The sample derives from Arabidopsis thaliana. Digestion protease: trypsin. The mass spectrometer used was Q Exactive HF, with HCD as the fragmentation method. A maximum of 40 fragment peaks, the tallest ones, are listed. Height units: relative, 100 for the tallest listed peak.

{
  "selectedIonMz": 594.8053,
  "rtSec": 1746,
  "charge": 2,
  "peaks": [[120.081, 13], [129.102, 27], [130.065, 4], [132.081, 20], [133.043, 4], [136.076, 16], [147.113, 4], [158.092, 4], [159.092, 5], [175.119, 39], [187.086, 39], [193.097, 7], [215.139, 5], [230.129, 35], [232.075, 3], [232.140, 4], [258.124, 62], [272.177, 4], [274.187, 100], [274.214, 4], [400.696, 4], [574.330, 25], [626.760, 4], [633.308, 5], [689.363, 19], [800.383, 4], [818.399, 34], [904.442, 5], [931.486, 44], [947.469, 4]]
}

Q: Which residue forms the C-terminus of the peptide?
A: It is arginine (R).

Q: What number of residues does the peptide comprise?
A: It contains 10 residues.

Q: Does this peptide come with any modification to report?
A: No, there is none to report.

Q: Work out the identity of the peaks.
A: 175.119 -> y1 +R; 274.187 -> y2 +V; 574.330 -> y5 +GKD; 689.363 -> y6 +D; 818.399 -> y7 +E; 931.486 -> y8 +L; 258.124 -> b2 +AW; 800.383 -> b7; 400.696 -> b7(2+); 158.092 -> y1-17; 230.129 -> a2; 159.092 -> imm(W)

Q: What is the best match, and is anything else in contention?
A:
* AWLEDGKDVR [almost certain, 99%]